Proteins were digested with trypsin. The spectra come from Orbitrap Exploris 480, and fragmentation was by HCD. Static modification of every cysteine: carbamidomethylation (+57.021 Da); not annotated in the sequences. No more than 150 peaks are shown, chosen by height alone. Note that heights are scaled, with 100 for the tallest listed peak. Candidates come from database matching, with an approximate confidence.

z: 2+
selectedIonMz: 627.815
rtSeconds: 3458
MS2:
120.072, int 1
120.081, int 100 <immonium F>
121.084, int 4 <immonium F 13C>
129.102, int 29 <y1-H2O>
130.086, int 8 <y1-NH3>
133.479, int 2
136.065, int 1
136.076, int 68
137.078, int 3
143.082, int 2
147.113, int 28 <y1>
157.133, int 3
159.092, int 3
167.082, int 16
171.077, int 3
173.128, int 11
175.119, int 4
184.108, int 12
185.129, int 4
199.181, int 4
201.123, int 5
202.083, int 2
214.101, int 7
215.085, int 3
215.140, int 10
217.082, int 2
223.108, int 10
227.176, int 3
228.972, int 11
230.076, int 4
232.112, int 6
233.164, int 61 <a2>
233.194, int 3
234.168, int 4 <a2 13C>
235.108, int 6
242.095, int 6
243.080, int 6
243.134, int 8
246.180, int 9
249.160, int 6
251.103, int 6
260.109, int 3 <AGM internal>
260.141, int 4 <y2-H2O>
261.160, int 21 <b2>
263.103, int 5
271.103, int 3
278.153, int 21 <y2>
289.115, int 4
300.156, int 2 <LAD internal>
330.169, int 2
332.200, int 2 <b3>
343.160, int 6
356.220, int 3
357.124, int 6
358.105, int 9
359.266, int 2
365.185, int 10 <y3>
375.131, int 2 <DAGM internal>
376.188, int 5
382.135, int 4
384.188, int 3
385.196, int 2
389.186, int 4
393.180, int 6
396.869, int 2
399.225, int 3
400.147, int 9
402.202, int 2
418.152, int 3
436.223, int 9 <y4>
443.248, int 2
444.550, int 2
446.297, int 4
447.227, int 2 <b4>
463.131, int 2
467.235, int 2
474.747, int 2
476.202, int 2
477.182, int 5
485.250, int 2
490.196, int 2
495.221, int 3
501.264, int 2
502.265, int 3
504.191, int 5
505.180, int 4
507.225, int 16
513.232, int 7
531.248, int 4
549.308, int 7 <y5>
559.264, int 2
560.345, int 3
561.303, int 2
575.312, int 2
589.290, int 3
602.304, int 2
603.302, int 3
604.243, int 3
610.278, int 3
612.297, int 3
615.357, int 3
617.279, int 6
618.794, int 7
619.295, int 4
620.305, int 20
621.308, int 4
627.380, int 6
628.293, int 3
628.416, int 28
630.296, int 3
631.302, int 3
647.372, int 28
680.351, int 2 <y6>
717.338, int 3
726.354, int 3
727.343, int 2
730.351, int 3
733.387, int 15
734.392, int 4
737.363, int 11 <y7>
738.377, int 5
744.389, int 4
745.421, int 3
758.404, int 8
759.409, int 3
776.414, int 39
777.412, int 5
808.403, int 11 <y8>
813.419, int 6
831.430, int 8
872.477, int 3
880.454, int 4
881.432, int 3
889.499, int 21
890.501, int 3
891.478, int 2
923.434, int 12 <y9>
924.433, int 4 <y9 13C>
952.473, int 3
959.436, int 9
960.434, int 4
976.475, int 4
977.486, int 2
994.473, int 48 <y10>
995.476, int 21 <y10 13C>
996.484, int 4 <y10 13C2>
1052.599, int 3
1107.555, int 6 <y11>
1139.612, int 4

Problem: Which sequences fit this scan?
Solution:
  FLADAGMLASMK - 99%

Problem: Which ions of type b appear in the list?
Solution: b2, b3 and b4.

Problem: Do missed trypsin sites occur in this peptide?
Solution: There are none.

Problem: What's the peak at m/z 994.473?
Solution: m/z 994.473 represents y10, namely the last 10 residues (ADAGMLASMK), charge 1+.